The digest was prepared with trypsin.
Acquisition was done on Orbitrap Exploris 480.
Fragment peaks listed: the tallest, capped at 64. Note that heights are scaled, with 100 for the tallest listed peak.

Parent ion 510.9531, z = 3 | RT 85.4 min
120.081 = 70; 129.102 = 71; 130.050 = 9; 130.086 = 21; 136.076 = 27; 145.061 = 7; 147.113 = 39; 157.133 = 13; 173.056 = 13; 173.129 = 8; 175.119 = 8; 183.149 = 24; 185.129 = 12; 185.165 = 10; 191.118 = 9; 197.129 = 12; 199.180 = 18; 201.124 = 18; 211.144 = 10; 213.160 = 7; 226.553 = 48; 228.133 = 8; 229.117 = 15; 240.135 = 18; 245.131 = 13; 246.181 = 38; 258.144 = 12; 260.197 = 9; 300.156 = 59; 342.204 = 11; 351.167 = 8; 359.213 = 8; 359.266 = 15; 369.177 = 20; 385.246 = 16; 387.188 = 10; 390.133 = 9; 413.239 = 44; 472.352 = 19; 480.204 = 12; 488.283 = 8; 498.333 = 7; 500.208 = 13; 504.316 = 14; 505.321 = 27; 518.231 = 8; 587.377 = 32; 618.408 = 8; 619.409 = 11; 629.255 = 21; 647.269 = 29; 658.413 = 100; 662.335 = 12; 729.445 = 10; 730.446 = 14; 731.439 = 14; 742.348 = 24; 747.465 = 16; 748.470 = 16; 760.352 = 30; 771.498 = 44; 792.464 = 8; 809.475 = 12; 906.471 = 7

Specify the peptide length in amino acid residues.
Residue count: 13.

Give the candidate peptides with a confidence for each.
  EKEMEIIADLIVK (prob. 0.99)

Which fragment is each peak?
147.113 y(1)
246.181 y(2)
359.266 y(3)
472.352 y(4)
587.377 y(5)
658.413 y(6)
771.498 y(7)
258.144 b(2)
387.188 b(3)
518.231 b(4)
647.269 b(5)
760.352 b(6)
129.102 y(1)-H2O
130.086 y(1)-NH3
240.135 b(2)-H2O
369.177 b(3)-H2O
629.255 b(5)-H2O
742.348 b(6)-H2O
300.156 int. IAD
342.204 int. DLI
390.133 int. EME
413.239 int. IIAD

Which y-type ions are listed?
y1, y2, y3, y4, y5, y6 and y7.